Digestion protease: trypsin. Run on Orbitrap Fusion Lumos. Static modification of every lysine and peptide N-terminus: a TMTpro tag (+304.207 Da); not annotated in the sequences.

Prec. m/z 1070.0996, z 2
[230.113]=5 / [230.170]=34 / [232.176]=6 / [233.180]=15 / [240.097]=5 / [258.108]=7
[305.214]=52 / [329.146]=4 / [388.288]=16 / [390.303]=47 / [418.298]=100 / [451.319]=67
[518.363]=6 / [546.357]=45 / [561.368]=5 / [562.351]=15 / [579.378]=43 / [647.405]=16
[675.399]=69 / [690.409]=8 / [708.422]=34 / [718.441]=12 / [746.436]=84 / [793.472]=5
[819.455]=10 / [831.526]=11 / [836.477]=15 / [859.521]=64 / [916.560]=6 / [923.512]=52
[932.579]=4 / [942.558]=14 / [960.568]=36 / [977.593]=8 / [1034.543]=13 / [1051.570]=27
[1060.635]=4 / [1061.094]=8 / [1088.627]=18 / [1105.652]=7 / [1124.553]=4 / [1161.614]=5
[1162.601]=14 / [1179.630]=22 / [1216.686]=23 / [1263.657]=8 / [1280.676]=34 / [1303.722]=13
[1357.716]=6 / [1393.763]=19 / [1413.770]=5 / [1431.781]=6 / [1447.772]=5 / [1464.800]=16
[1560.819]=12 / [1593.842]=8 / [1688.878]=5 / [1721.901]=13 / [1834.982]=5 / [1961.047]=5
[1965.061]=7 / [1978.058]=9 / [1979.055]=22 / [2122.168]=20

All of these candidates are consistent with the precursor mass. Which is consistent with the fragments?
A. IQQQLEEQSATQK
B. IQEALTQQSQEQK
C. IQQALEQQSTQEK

Which one? B, IQEALTQQSQEQK. Ion matches (b and y): 8 for A, 24 for B and 8 for C.

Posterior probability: 0.99
Identified fragments: 230.11 is int. TQ; 240.10 is int. QE-H2O; 258.11 is int. QE; 305.21 is whole tag; 329.15 is int. QEA; 390.30 is a1; 418.30 is b1; 451.32 is y1; 518.36 is a2; 546.36 is b2; 561.37 is y2-H2O; 562.35 is y2-NH3; 579.38 is y2; 647.41 is a3; 675.40 is b3; 690.41 is y3-H2O; 708.42 is y3; 718.44 is a4; 746.44 is b4; 819.46 is y4-NH3; 831.53 is a5; 836.48 is y4; 859.52 is b5; 923.51 is y5; 932.58 is a6; 942.56 is b6-H2O; 960.57 is b6; 1034.54 is y6-NH3; 1051.57 is y6; 1060.64 is a7; 1061.09 is precursor-H2O++; 1088.63 is b7; 1161.61 is y7-H2O; 1162.60 is y7-NH3; 1179.63 is y7; 1216.69 is b8; 1263.66 is y8-NH3; 1280.68 is y8; 1303.72 is b9; 1393.76 is y9; 1413.77 is b10-H2O; 1431.78 is b10; 1447.77 is y10-NH3; 1464.80 is y10; 1560.82 is b11; 1593.84 is y11; 1688.88 is b12; 1721.90 is y12